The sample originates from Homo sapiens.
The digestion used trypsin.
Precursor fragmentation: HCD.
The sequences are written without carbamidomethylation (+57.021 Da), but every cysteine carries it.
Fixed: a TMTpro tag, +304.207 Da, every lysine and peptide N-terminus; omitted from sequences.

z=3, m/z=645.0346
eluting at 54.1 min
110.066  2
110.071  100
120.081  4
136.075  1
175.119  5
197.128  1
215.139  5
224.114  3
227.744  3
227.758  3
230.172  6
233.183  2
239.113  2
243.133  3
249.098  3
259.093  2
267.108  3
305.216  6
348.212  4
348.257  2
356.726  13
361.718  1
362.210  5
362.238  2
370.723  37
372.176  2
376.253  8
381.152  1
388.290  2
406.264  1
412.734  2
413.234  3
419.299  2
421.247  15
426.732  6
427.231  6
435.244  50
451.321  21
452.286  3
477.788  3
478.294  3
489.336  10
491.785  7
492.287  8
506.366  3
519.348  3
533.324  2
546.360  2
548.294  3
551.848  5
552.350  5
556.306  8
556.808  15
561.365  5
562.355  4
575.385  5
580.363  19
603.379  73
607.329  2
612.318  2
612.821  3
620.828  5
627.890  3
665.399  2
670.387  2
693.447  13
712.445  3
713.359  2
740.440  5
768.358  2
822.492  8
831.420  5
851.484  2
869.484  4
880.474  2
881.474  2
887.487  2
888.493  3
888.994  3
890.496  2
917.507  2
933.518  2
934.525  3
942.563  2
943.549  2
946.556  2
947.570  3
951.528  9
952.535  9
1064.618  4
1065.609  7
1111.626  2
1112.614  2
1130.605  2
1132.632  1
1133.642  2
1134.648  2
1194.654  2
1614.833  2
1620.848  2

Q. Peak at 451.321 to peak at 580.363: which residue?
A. A difference of 129.042 is observed; it matches glutamate (E), residue mass 129.043.

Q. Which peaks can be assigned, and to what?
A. 451.32 [y1 +K] | 580.36 [y2 +E] | 693.45 [y3 +L] | 822.49 [y4 +E] | 951.53 [y5 +E] | 1064.62 [y6 +I] | 376.25 [b1 +A] | 489.34 [b2 +L] | 603.38 [b3 +N] | 740.44 [b4 +H] | 370.72 [b4 2+] | 869.48 [b5 +E] | 435.24 [b5 2+] | 491.79 [b6 2+ +I] | 556.31 [b7 2+ +E] | 620.83 [b8 2+ +E] | 562.36 [y2-H2O] | 933.52 [y5-H2O] | 361.72 [b4-H2O 2+] | 362.21 [b4-NH3 2+] | 426.73 [b5-NH3 2+] | 612.32 [b8-NH3 2+] | 348.26 [a1] | 575.39 [a3] | 712.45 [a4] | 215.14 [int EI-CO] | 239.11 [int HE-CO] | 243.13 [int EI] | 249.10 [int HE-H2O] | 259.09 [int EE] | 267.11 [int HE] | 372.18 [int EIE] | 381.15 [int NHE] | 110.07 [imm. H] | 305.22 [intact tag] | 427.23 [b5-NH3 2+ 13C] | 492.29 [b6 2+ 13C] | 612.82 [b8-NH3 2+ 13C] | 952.54 [y5 13C]

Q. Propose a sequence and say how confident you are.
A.
* ALNHEIEELEK [high, 99%]

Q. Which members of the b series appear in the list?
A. b1, b2, b3, b4, b5, b6, b7 and b8.

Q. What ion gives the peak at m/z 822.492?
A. m/z 822.492 = y4; the last 4 residues (ELEK), charge 1+.